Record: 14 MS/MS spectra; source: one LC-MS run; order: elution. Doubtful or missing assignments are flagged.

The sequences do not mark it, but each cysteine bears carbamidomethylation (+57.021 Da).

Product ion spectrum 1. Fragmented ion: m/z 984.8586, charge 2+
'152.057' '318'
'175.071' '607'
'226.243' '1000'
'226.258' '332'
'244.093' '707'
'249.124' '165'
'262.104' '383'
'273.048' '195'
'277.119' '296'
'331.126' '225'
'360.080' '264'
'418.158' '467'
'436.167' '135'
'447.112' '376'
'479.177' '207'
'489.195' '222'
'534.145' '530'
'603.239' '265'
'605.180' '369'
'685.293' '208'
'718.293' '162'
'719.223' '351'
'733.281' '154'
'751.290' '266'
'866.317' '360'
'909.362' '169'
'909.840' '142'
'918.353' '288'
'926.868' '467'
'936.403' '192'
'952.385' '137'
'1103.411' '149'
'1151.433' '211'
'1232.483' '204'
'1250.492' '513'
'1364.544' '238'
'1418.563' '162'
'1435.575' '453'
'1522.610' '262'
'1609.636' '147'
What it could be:
1. FESDSGGADGGGNVNASSSS(ph)S | 0.95
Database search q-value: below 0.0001
Labelled peaks: y2-H3PO4 at 175.071, GAD internal at 244.093, a2 at 249.124, y3-H3PO4 at 262.104, y2 at 273.048, b2 at 277.119, y3 at 360.080, y5-H3PO4 at 436.167, y4 at 447.112, b4 at 479.177, y5 at 534.145, y6 at 605.180, y7 at 719.223, b8-H2O at 733.281, b8 at 751.290, b9 at 866.317, y12 at 1103.411, b13 at 1151.433, b14-H2O at 1232.483, b14 at 1250.492, b15 at 1364.544, b16 at 1435.575, b17 at 1522.610, b18 at 1609.636

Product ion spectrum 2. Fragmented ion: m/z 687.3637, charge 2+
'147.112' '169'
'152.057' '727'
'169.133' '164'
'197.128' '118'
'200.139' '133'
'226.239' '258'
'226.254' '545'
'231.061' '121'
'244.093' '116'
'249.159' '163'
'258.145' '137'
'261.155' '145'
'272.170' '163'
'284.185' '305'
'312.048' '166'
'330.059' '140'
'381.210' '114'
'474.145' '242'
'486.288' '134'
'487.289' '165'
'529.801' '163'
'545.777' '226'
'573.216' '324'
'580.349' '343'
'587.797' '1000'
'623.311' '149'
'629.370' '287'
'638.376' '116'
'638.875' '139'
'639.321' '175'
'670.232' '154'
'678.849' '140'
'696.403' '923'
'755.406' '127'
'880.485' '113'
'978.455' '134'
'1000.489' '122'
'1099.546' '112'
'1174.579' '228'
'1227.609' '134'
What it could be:
1. KAPVTT(ph)PPLQNK | 0.80
2. KAPVT(ph)TPPLQNK | 0.20
The doubt is over which residue is modified.
Labelled peaks for the first candidate: y1 at 147.112, b2 at 200.139, y2 at 261.155, b6-H3PO4 at 580.349, y10^2+ at 587.797, y11^2+ at 623.311, p-H3PO4^2+ at 638.376, p-H3PO4^2+ 13C at 638.875, p-NH3^2+ at 678.849, y6 at 696.403, y8-H3PO4 at 880.485, y8 at 978.455, y10 at 1174.579, b11 at 1227.609

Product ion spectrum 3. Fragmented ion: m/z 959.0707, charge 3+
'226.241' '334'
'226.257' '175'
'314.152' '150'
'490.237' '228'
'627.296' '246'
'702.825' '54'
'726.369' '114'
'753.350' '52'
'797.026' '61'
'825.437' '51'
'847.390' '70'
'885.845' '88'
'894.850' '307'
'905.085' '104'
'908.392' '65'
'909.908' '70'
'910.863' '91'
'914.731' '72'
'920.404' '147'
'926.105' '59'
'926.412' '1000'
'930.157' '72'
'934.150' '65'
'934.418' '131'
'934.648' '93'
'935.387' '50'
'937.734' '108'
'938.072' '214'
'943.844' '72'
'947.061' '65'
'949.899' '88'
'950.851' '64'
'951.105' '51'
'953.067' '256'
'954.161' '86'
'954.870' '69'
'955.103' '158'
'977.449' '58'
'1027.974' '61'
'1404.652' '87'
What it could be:
1. ASTES(ph)HETTGTTSTGGGGGFM(ox)VVHGGGGSR | 0.30
2. AS(ph)TESHETTGTTSTGGGGGFM(ox)VVHGGGGSR | 0.25
3. AST(ph)ESHETTGTTSTGGGGGFM(ox)VVHGGGGSR | 0.10
4. ASTESHET(ph)TGTTSTGGGGGFM(ox)VVHGGGGSR | 0.10
The doubt is over which residue is modified.
Labelled peaks for the first candidate: y7^2+ at 314.152, y6 at 490.237, y7 at 627.296, y16^2+ at 702.825, y8 at 726.369, y17^2+ at 753.350, y9 at 825.437, y19^2+ at 847.390, y29^3+ at 935.387, p-CH4SO^3+ at 937.734, p-CH4SO^3+ 13C at 938.072, p-H2O^3+ at 953.067, y16 at 1404.652

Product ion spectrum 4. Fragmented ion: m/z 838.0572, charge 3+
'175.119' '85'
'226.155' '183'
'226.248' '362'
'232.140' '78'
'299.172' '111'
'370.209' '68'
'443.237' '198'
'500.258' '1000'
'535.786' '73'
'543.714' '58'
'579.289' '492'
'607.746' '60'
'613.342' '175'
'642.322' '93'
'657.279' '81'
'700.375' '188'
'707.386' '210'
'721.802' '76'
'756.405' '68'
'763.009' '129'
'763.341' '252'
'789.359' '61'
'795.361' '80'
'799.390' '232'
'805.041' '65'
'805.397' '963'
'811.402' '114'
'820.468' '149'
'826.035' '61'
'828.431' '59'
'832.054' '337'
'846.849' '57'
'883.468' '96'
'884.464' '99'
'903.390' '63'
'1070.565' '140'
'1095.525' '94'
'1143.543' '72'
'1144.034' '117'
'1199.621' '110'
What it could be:
1. KPS(ph)YGRSDDQVESYIKPSYGR | 0.50
2. KPSYGRS(ph)DDQVESYIKPSYGR | 0.35
3. KPSY(ph)GRSDDQVESYIKPSYGR | 0.15
The doubt is over which residue is modified.
Labelled peaks for the first candidate: y1 at 175.119, b2 at 226.155, y2 at 232.140, y9^2+ at 535.786, b9^2+ at 543.714, y5 at 579.289, b10^2+ at 607.746, b11^2+ at 657.279, y6 at 707.386, b12^2+ at 721.802, y19^3+ at 763.009, y19^3+ 13C at 763.341, y20^3+ at 795.361, p-H3PO4^3+ at 805.397, y7 at 820.468, p-H2O^3+ at 832.054, b14^2+ at 846.849, b15^2+ at 903.390, y9 at 1070.565, y20-H3PO4^2+ at 1143.543

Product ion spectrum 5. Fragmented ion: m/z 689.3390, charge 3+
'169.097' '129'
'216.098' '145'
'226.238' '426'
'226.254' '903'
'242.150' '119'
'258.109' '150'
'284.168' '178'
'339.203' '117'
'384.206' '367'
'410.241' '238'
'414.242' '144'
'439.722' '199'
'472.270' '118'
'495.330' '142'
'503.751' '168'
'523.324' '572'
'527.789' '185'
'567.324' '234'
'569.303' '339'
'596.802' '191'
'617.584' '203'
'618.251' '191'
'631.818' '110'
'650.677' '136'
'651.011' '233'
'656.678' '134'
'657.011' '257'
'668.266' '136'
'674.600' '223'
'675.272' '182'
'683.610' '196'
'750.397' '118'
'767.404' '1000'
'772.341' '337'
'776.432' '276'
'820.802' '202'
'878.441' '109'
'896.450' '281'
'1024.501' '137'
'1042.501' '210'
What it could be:
1. APLQIPSS(ph)PAQEPTPTSHK | 0.70
2. APLQIPS(ph)SPAQEPTPTSHK | 0.25
The doubt is over which residue is modified.
Labelled peaks for the first candidate: b2 at 169.097, LQ internal at 242.150, QE internal at 258.109, y2 at 284.168, PLQ internal at 339.203, y7^2+ at 384.206, b4 at 410.241, y8-H2O^2+ at 439.722, a5 at 495.330, y9-H2O^2+ at 503.751, b5 at 523.324, y5 at 569.303, y11^2+ at 596.802, p-H3PO4^3+ at 656.678, p-H3PO4^3+ 13C at 657.011, y7 at 767.404, y14^2+ at 772.341, b8-H3PO4 at 776.432, y8-H2O at 878.441, y8 at 896.450, y9 at 1024.501, b10 at 1042.501

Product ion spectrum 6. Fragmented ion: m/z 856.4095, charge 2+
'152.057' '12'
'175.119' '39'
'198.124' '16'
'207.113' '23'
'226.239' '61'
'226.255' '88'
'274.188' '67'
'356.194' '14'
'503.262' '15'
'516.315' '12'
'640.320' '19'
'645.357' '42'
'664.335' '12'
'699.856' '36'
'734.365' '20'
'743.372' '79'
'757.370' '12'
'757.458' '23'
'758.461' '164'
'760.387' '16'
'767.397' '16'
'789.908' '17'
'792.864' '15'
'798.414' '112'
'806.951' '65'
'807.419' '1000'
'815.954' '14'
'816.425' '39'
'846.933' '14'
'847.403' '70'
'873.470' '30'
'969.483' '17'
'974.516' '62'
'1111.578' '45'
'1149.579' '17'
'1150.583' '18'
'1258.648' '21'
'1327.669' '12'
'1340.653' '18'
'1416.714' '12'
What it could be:
1. KSAS(ph)FHTLDELEVR | 0.95
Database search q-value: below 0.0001
Labelled peaks: y1 at 175.119, b2-H2O at 198.124, y2 at 274.188, b4-H3PO4 at 356.194, b5-H3PO4 at 503.262, y4 at 516.315, b6-H3PO4 at 640.320, y5 at 645.357, y11-H3PO4^2+ at 664.335, y12-H3PO4^2+ at 699.856, y6 at 760.387, p-H3PO4^2+ at 807.419, p-H2O^2+ at 847.403, y7 at 873.470, b9-H3PO4 at 969.483, y8 at 974.516, y9 at 1111.578, y10 at 1258.648, y11-H3PO4 at 1327.669, b12-H3PO4 at 1340.653

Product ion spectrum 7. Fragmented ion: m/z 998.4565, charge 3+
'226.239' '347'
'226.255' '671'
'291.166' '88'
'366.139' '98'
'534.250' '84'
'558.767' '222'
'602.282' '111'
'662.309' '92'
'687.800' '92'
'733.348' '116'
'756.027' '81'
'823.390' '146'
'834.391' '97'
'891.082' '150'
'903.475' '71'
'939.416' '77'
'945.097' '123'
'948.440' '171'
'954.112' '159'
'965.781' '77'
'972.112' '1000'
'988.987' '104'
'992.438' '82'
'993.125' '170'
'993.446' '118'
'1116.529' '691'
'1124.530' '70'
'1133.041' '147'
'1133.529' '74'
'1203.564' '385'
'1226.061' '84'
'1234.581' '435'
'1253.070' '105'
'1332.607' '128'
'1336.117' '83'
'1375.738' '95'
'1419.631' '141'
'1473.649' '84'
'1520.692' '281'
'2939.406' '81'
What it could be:
1. LSKSDNS(ph)LSSQFVTSESPANTAQQDSGK | 0.25
2. LSKS(ph)DNSLSSQFVTSESPANTAQQDSGK | 0.20
3. LS(ph)KSDNSLSSQFVTSESPANTAQQDSGK | 0.20
4. LSKSDNSLS(ph)SQFVTSESPANTAQQDSGK | 0.10
The doubt is over which residue is modified.
Labelled peaks for the first candidate: y3 at 291.166, y5 at 534.250, y11^2+ at 558.767, y12^2+ at 602.282, y6 at 662.309, b12^2+ at 687.800, y7 at 733.348, y8 at 834.391, b17^2+ at 939.416, y9 at 948.440, p-H3PO4^3+ at 965.781, p-H2O^3+ at 992.438, y11 at 1116.529, y12 at 1203.564, y13 at 1332.607, y14 at 1419.631, b13 at 1473.649, y15 at 1520.692

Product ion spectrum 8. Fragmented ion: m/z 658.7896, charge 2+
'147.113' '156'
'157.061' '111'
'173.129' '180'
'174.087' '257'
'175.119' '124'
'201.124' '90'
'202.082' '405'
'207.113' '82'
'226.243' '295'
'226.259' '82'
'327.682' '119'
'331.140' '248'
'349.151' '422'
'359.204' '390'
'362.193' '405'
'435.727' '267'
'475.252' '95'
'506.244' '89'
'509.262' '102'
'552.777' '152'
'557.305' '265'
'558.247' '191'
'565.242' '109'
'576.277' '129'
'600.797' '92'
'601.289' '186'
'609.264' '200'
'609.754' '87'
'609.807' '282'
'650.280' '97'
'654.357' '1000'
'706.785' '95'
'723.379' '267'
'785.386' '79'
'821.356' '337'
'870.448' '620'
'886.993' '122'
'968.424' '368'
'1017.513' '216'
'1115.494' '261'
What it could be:
1. NSFFS(ph)PPTPSR | 0.99
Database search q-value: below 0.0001
Labelled peaks: a2 at 174.087, y1 at 175.119, b2 at 202.082, y6^2+ at 327.682, b3-H2O at 331.140, b3 at 349.151, y3 at 359.204, y7-H3PO4^2+ at 362.193, y8-H3PO4^2+ at 435.727, y9-H3PO4^2+ at 509.262, y10-H3PO4^2+ at 552.777, y5 at 557.305, y9^2+ at 558.247, b5-H3PO4 at 565.242, p-NH3^2+ at 650.280, y6 at 654.357, y7-H3PO4 at 723.379, y7 at 821.356, y8-H3PO4 at 870.448, y8 at 968.424, y9-H3PO4 at 1017.513, y9 at 1115.494

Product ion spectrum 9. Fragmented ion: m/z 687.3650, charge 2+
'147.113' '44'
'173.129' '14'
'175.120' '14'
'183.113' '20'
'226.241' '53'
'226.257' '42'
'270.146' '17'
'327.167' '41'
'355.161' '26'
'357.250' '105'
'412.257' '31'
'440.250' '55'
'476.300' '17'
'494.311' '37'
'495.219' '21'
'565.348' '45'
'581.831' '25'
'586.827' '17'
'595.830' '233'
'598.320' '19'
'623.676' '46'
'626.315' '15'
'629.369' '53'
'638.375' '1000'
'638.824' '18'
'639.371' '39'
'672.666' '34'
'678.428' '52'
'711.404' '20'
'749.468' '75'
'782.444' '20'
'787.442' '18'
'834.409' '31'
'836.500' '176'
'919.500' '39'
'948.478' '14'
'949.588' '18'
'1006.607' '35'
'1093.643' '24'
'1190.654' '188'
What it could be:
1. LS(ph)SGLSALAHPLK | 0.95
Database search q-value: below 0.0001
Labelled peaks: y1 at 147.113, b2-H3PO4 at 183.113, b3-H3PO4 at 270.146, b4-H3PO4 at 327.167, y3 at 357.250, b5-H3PO4 at 440.250, y4-H2O at 476.300, y4 at 494.311, y5 at 565.348, y12-H3PO4^2+ at 581.831, b7-H3PO4 at 598.320, p-H3PO4^2+ at 638.375, y6 at 678.428, b8-H3PO4 at 711.404, y7 at 749.468, b9-H3PO4 at 782.444, y8 at 836.500, b10-H3PO4 at 919.500, y9 at 949.588, y10 at 1006.607, y11 at 1093.643

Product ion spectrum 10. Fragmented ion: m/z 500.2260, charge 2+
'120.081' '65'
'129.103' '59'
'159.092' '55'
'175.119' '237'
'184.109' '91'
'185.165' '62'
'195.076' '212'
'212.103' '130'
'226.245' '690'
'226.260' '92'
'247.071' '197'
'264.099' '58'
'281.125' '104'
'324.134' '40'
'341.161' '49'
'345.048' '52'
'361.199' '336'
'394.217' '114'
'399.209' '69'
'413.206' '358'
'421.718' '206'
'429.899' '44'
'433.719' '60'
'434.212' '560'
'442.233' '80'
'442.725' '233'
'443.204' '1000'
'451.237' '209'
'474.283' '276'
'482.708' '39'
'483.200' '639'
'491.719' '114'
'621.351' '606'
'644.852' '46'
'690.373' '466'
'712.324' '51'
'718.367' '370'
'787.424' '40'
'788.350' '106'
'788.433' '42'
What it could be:
1. NPS(ph)FLWR | 0.99
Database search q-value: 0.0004
Labelled peaks: imm. F at 120.081, imm. W at 159.092, y1 at 175.119, a2 at 184.109, b2-NH3 at 195.076, b2 at 212.103, b3-H3PO4 at 281.125, y2 at 361.199, y6-H3PO4^2+ at 394.217, y6^2+ at 443.204, p-H3PO4^2+ at 451.237, y3 at 474.283, p-NH3^2+ at 491.719, y4 at 621.351, y5-H3PO4 at 690.373, y6-H3PO4 at 787.424, y5 at 788.350

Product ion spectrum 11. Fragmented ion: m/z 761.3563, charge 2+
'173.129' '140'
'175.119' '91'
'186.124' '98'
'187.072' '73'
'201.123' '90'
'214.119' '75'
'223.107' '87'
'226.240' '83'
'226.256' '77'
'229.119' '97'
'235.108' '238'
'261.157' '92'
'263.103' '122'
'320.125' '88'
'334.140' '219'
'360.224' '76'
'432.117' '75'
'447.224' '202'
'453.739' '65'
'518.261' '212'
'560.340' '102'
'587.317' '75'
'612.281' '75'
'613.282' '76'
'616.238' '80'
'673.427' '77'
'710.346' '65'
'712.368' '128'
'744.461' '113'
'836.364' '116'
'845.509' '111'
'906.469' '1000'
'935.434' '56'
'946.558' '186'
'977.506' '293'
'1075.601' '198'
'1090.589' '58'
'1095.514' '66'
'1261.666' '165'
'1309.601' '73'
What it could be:
1. SYT(ph)LAPVYEAATR | 0.65
2. S(ph)YTLAPVYEAATR | 0.30
The doubt is over which residue is modified.
Labelled peaks for the first candidate: y1 at 175.119, a2 at 223.107, b3-H3PO4 at 334.140, b3 at 432.117, b4-H3PO4 at 447.224, y8^2+ at 453.739, b5-H3PO4 at 518.261, y11-H3PO4^2+ at 587.317, b5 at 616.238, y6 at 710.346, p-H3PO4^2+ at 712.368, y8 at 906.469, y9 at 977.506, y10 at 1090.589

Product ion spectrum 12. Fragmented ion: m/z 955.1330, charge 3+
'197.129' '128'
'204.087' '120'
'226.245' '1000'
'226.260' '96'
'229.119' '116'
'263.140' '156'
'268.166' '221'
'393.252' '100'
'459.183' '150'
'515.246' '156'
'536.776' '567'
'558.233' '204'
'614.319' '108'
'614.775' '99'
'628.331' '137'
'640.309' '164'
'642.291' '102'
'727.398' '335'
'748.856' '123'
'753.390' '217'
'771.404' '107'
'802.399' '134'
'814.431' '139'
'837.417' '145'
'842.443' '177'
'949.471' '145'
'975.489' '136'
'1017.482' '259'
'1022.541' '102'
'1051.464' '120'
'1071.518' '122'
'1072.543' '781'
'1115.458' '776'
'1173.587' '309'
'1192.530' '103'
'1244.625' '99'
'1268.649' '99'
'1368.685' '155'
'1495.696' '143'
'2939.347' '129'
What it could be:
1. SGGIAELVSPCPVTPAVLPTPM(ox)FS(ph)PSR | 0.65
2. SGGIAELVSPCPVTPAVLPTPM(ox)FSPS(ph)R | 0.25
The doubt is over which residue is modified.
Labelled peaks for the first candidate: PAV internal at 268.166, y7^2+ at 459.183, b6 at 515.246, y9^2+ at 558.233, y10^2+ at 614.775, b7 at 628.331, b8 at 727.398, b9 at 814.431, y9-H3PO4 at 1017.482, y9-CH4SO at 1051.464, b11 at 1071.518, y9 at 1115.458, b14 at 1368.685, y13 at 1495.696

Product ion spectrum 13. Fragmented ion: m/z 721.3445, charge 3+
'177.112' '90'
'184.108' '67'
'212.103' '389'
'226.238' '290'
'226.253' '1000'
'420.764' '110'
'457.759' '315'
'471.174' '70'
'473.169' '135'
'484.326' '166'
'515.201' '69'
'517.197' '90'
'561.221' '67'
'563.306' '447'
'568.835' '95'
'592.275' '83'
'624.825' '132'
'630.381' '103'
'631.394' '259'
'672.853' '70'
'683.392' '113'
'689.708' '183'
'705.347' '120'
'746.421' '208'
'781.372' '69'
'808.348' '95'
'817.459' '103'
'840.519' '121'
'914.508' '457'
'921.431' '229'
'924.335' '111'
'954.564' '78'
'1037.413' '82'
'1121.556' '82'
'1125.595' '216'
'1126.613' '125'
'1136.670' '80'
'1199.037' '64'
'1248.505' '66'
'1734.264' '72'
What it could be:
1. ASSGPDLS(ph)EIPNPADFPVIR | 0.55
2. AS(ph)SGPDLSEIPNPADFPVIR | 0.15
3. ASS(ph)GPDLSEIPNPADFPVIR | 0.15
The doubt is over which residue is modified.
Labelled peaks for the first candidate: PN-CO internal at 184.108, PN internal at 212.103, y8^2+ at 457.759, y4 at 484.326, b6 at 515.201, y10^2+ at 563.306, y5 at 631.394, y6 at 746.421, y7 at 817.459, y8 at 914.508, y16-H2O^2+ at 921.431, b9 at 924.335, b10 at 1037.413, y10 at 1125.595, b12 at 1248.505

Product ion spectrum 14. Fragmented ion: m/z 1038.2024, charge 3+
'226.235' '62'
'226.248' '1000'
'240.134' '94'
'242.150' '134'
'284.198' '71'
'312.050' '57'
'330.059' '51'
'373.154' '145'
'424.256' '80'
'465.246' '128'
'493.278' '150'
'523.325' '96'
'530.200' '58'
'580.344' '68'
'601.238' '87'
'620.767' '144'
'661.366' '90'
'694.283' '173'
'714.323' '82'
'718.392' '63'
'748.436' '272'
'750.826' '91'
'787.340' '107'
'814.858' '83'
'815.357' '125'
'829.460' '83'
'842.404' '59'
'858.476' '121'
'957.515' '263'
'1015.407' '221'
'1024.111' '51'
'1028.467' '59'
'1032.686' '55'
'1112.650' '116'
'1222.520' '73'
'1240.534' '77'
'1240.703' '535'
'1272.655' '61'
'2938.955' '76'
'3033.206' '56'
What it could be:
1. ALVPAAGPAPPVAQPPS(ph)PAALADDPGAM(ox)LAGLL | 0.90
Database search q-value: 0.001
Labelled peaks: PAA internal at 240.134, LAG internal at 242.150, b3 at 284.198, PGAM(ox) internal at 373.154, PAALA internal at 424.256, PAAGPA internal at 465.246, PPVAQ internal at 493.278, b6 at 523.325, PPS(ph)PA internal at 530.200, b7 at 580.344, PPS(ph)PAA internal at 601.238, b9 at 748.436, y9 at 858.476, b13 at 1112.650, b14 at 1240.703, y13 at 1272.655

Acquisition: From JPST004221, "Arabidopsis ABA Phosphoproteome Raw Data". This sample is of Arabidopsis thaliana origin. The digest was prepared with trypsin. Instrument = Q Exactive; fragmentation = HCD.